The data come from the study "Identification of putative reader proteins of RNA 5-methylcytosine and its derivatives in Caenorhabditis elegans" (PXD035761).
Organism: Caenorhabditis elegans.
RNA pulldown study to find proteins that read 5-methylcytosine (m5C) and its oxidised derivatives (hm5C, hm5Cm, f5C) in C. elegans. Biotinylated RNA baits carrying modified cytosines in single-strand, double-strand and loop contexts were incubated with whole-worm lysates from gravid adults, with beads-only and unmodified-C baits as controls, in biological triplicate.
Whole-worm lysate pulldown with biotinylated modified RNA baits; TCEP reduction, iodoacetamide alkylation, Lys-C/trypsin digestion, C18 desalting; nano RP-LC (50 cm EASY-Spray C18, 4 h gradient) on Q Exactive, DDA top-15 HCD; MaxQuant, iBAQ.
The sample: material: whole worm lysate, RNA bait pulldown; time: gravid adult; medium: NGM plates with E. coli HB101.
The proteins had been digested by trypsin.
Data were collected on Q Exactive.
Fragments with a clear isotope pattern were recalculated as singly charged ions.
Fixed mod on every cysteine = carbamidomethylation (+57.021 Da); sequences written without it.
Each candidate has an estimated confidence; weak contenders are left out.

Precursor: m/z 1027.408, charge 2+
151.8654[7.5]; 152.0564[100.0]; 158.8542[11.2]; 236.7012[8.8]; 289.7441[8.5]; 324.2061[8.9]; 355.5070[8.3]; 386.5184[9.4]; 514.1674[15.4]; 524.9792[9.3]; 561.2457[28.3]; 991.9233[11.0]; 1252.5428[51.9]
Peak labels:
- b4, 514.1674
- y4, 561.2457
- y10, 1252.5428
Ranking:
* (-17.03)-QCNQCQPGFWGFPECR 60%
Precursor neutral mass: 2052.801 Da